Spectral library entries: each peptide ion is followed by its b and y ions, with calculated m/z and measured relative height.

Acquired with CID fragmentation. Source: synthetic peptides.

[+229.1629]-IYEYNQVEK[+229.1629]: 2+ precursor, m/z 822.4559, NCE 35
343.2543	52.00 b1
376.2757	56.01 y1
505.3183	52.98 y2
506.3176	45.00 b2
604.3867	37.01 y3
635.3602	89.99 b3
732.4453	21.00 y4
798.4235	38.99 b4
846.4882	43.99 y5
912.4664	32.01 b5
1009.5516	83.98 y6
1040.5250	42.99 b6
1138.5941	42.99 y7
1139.5934	52.00 b7
1268.6360	45.00 b8
1301.6575	100.00 y8

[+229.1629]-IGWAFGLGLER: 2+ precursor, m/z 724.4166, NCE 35
304.1616	2.00 y2
343.2543	58.01 b1
400.2757	18.01 b2
417.2456	2.00 y3
474.2671	16.00 y4
524.7823	10.00 y9++
553.2931	4.00 y10++
586.3550	37.01 b3
587.3511	20.00 y5
644.3726	33.01 y6
657.3922	37.99 b4
791.4410	18.01 y7
804.4606	36.01 b5
861.4821	25.00 b6
862.4781	47.00 y8
974.5661	29.00 b7
1031.5875	10.00 b8
1048.5575	18.99 y9
1105.5789	100.00 y10
1144.6716	11.00 b9
1273.7142	33.01 b10

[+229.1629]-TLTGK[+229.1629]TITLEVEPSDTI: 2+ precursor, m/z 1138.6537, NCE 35
532.2613	21.00 y5
637.9078	10.00 b8++
661.3039	2.00 y6
694.4499	8.00 b9++
758.9712	34.01 b10++
760.3723	2.00 y7
808.5054	39.99 b11++
873.0267	100.00 b12++
889.4149	2.00 y8
921.5530	6.00 b13++
959.6290	4.00 b5
965.0691	5.00 b14++
973.5484	2.00 y16++
1002.4990	2.00 y9
1022.5825	66.02 b15++
1060.6766	6.00 b6
1073.1063	8.00 b16++
1103.5466	2.00 y10
1173.7607	11.00 b7
1274.8083	6.00 b8
1387.8925	10.00 b9
1516.9351	12.00 b10
1616.0035	16.00 b11
1745.0460	32.01 b12

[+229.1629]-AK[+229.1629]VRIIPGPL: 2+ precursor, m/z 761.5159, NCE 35
229.1547	9.00 y2
286.1761	8.00 y3
301.2073	3.00 b1
383.2289	16.00 y4
496.3130	4.00 y5
513.8630	18.01 b5++
570.4051	56.98 b6++
609.3970	2.00 y6
611.4158	7.00 y9++
618.9315	7.00 b7++
647.4422	15.00 b8++
658.4652	14.00 b2
695.9686	100.00 b9++
765.4981	2.00 y7
864.5665	10.00 y8
913.6348	4.00 b4
1026.7188	8.00 b5
1139.8029	33.01 b6
1221.8245	6.00 y9
1293.8771	7.00 b8

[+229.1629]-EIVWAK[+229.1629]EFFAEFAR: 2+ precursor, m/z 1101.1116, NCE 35
359.2128	40.99 b1
393.2245	15.00 y3
444.2242	12.00 y7++
472.2969	50.00 b2
522.2671	9.00 y4
571.3653	66.99 b3
593.3042	17.00 y5
657.8947	10.00 b7++
687.3744	12.00 y9++
722.8929	12.00 y10++
731.4290	9.00 b8++
740.3726	21.00 y6
757.4446	39.99 b4
804.9631	17.00 b9++
815.9326	50.00 y11++
828.4817	29.00 b5
840.4817	25.00 b10++
865.4668	24.00 y12++
887.4410	100.00 y7
905.0030	50.00 b11++
922.0089	96.00 y13++
978.5372	38.99 b12++
1014.0558	30.00 b13++
1016.4836	38.99 y8
1185.7396	24.00 b6
1314.7822	43.99 b7
1373.7415	48.00 y9
1444.7786	54.98 y10
1461.8506	12.00 b8
1608.9191	13.00 b9
1630.8579	54.00 y11
1679.9562	10.00 b10
1729.9264	35.01 y12
1808.9988	21.00 b11
1843.0104	17.00 y13
1956.0671	4.00 b12

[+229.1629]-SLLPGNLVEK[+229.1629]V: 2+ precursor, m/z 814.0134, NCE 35
317.2022	10.00 b1
430.2863	30.00 b2
475.3441	9.00 y2
542.8318	5.00 y8++
543.3704	48.00 b3
599.3738	1.00 y9++
604.3867	8.00 y3
697.4446	1.00 b5
703.4551	5.00 y4
755.4739	17.00 b10++
924.5716	4.00 b7
930.5822	3.00 y6
987.6036	5.00 y7
1023.6400	5.00 b8
1084.6564	100.00 y8
1152.6826	7.00 b9
1197.7405	10.00 y9
1310.8245	4.00 y10

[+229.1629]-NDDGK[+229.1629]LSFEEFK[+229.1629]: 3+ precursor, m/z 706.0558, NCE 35
344.2131	4.00 b1
376.2757	9.00 y1
459.2401	17.00 b2
494.7768	8.00 b5++
523.3442	15.00 y2
551.3188	12.00 b6++
574.2670	47.00 b3
594.8349	13.00 b7++
631.2885	1.00 b4
652.3867	14.00 y3
668.3691	8.00 b8++
732.8904	18.99 b9++
743.4395	1.00 y8++
771.9503	100.00 y9++
781.4293	8.00 y4
797.4117	25.00 b10++
829.4637	30.00 y10++
870.9459	7.00 b11++
886.9772	5.00 y11++
928.4977	8.00 y5
988.5464	1.00 b5
1015.5298	9.00 y6
1128.6139	5.00 y7

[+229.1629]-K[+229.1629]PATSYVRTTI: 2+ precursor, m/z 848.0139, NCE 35
472.3025	2.00 b5++
490.2984	2.00 y4
553.8342	10.00 b6++
587.4281	64.01 b1
589.3668	3.00 y5
603.3683	13.00 b7++
681.4189	31.01 b8++
731.9427	4.00 b9++
752.4301	8.00 y6
755.5180	4.00 b3
782.4666	17.00 b10++
839.4622	20.00 y7
856.5657	1.00 b4
940.5098	3.00 y8
943.5977	2.00 b5
1011.5469	2.00 y9
1106.6610	3.00 b6
1108.5997	100.00 y10
1205.7294	5.00 b7

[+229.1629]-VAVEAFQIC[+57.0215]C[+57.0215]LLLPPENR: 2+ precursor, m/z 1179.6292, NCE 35
400.2757	3.00 b2
418.2045	1.00 y3
499.3441	5.00 b3
515.2573	4.00 y4
612.3100	100.00 y5
628.3867	7.00 b4
699.4238	9.00 b5
725.3940	17.00 y6
838.4781	6.00 y7
846.4922	7.00 b6
951.5622	3.00 y8
974.5508	8.00 b7
1087.6349	14.00 b8
1111.5929	5.00 y9
1247.6655	3.00 b9
1271.6235	13.00 y10
1384.7075	6.00 y11
1407.6962	4.00 b10
1512.7661	5.00 y12
1520.7803	12.00 b11
1633.8644	37.99 b12
1659.8346	6.00 y13
1730.8717	10.00 y14
1746.9484	93.02 b13
1844.0012	1.00 b14
1859.9143	8.00 y15
1958.9827	3.00 y16

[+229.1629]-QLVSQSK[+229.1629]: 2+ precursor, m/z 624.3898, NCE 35
358.2288	54.98 b1
376.2757	50.00 y1
463.3078	34.01 y2
471.3128	75.00 b2
570.3813	83.98 b3
591.3663	54.98 y3
657.4133	21.00 b4
678.3984	100.00 y4
777.4668	70.02 y5
785.4719	14.00 b5
872.5039	18.01 b6
890.5508	87.01 y6

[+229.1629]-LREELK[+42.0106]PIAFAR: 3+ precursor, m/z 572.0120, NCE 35
175.1190	10.00 y1
246.1561	1.00 y2
250.1813	4.00 b2++
314.7026	6.00 b3++
337.7029	10.00 y6++
343.2543	5.00 b1
379.2239	28.00 b4++
393.2245	5.00 y3
422.7556	3.00 y7++
435.7660	7.00 b5++
464.2616	24.00 y4
499.3554	5.00 b2
520.8187	62.01 b6++
543.8190	14.00 y9++
577.3456	6.00 y5
625.8871	46.00 b8++
628.3979	3.00 b3
661.4057	75.98 b9++
674.3984	100.00 y6
686.3908	5.00 y11++
734.9399	47.00 b10++
757.4406	3.00 b4
770.4584	46.00 b11++
844.5040	7.00 y7
870.5247	27.00 b5
957.5880	9.00 y8
1040.6301	11.00 b6
1086.6306	2.00 y9

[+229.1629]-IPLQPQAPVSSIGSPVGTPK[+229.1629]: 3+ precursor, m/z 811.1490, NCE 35
316.2025	2.00 y4++
343.2543	37.99 b1
365.7367	2.00 y5++
376.2757	29.00 y1
414.2631	18.99 y6++
440.3070	2.00 b2
457.7791	5.00 y7++
473.3285	100.00 y2
486.2898	4.00 y8++
542.8318	9.00 y9++
553.3911	11.00 b3
574.3762	14.00 y3
586.3478	5.00 y10++
629.8638	7.00 y11++
631.3976	50.00 y4
679.3981	4.00 y12++
681.4497	75.98 b4
727.9244	9.00 y13++
730.4661	13.00 y5
763.4430	10.00 y14++
778.5024	8.00 b5
827.4723	7.00 y15++
827.5188	49.00 y6
875.9987	13.00 y16++
906.5610	15.00 b6
914.5508	16.00 y7
940.0280	7.00 y17++
971.5723	73.00 y8
977.5981	46.00 b7
996.5700	3.00 y18++
1045.0963	18.99 y19++
1074.6509	3.00 b8
1084.6564	4.00 y9
1171.6884	3.00 y10
1173.7194	11.00 b9
1258.7205	2.00 y11
1260.7513	5.00 b10
1347.7833	5.00 b11
1454.8416	2.00 y13
1460.8674	11.00 b12
1517.8889	6.00 b13
1604.9209	17.00 b14

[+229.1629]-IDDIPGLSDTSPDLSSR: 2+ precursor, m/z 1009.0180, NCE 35
343.2543	3.00 b1
349.1830	1.00 y3
458.2812	20.00 b2
462.2671	21.00 y4
573.3082	100.00 b3
674.3468	5.00 y6
686.3922	34.01 b4
761.3788	3.00 y7
783.4450	2.00 b5
840.4664	3.00 b6
862.4265	45.00 y8
953.5505	9.00 b7
977.4534	8.00 y9
1040.5825	2.00 b8
1064.4855	8.00 y10
1155.6095	27.00 b9
1177.5696	2.00 y11
1234.5909	9.00 y12
1256.6571	2.00 b10
1331.6438	60.01 y13
1343.6892	4.00 b11
1444.7278	39.99 y14
1555.7689	13.00 b13
1559.7548	10.00 y15
1674.7817	4.00 y16